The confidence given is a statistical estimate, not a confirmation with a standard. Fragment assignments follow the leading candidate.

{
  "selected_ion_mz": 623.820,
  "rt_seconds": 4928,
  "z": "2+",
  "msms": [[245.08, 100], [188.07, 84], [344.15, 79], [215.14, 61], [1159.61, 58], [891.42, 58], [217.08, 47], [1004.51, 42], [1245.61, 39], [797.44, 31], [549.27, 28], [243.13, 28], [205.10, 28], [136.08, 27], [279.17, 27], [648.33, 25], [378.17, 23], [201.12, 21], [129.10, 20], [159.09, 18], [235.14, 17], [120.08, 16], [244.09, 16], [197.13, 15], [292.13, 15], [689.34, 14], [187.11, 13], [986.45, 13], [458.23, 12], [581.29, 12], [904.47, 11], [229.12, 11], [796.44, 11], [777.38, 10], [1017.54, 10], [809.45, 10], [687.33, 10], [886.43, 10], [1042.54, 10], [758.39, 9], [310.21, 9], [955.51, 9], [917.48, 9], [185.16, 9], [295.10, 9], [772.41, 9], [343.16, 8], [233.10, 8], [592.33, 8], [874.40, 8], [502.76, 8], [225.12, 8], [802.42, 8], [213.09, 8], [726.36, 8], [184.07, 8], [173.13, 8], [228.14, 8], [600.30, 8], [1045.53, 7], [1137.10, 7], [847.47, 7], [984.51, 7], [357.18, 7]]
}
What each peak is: a2+ (215.14); y7+ (891.42); y8+ (1004.51); y4+ (549.27); b2+ (243.13); y1+ (205.10); y5+ (648.33); imm W (159.09); y2+ (292.13); b5-H2O+ (581.29); y6+ (777.38); b7-NH3+ (809.45); b9+ (1042.54); b8+ (955.51); NEV internal (343.16); y7-NH3+ (874.40); y8++ (502.76); b2-H2O+ (225.12); INE internal (357.18)
Best hit: ELINEVKESW, probability 99%
Formula: C56H87N13O19
Share of listed intensity explained: 31%
Bonds covered: 7 of 9
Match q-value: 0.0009
From protein: Zinc finger protein 618 (ZNF618, Q5T7W0)
Protein positions: 831-840
Taxon: Homo sapiens
Measured neutral mass: 1245.625 Da

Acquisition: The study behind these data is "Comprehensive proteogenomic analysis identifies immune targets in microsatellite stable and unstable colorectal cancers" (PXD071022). The specimen is from Homo sapiens. Sample conditions: material: primary tumor tissue (large intestine); clinical group: colorectal adenocarcinoma; extract: HLA class I peptides (W6/32 immunoprecipitation). No protease was used to prepare these peptides. Acquisition was done on Orbitrap Ascend.